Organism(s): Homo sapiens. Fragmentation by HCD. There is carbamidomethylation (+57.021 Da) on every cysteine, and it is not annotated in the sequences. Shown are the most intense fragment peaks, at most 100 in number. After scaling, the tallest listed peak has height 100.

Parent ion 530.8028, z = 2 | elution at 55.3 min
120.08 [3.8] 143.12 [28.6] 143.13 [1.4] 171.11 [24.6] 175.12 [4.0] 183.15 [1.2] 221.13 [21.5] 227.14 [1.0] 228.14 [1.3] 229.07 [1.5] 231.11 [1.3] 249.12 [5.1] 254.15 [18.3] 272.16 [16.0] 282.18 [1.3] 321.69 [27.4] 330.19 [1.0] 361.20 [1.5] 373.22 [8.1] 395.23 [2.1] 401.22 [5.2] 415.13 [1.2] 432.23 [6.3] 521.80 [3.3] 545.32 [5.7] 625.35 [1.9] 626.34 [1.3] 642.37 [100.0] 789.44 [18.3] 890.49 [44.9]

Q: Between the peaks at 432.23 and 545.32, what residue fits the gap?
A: They sit 113.09 apart, and that matches leucine or isoleucine (L/I) (residue mass 113.08).

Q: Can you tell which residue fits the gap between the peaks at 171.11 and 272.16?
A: The separation is 101.05, consistent with threonine (T) at residue mass 101.05.

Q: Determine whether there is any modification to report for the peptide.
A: None to report.

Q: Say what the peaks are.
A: 175.12 [y1] | 361.20 [y2] | 432.23 [y3] | 545.32 [y4] | 642.37 [y5] | 321.69 [y5²⁺] | 789.44 [y6] | 395.23 [y6²⁺] | 890.49 [y7] | 171.11 [b2] | 272.16 [b3] | 625.35 [y5-NH3] | 254.15 [b3-H2O] | 401.22 [b4-H2O] | 143.12 [a2] | 521.80 [prec-H2O²⁺] | 221.13 [internal-TF-CO] | 231.11 [internal-TF-H2O] | 249.12 [internal-TF] | 282.18 [internal-PLA] | 120.08 [Imm-F]

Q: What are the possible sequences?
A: AVTFPLAWR
Match confidence: 0.99
Next best: none found

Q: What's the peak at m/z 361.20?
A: The annotation at m/z 361.20 is y2, which stands for the last 2 residues (WR), charge 1+.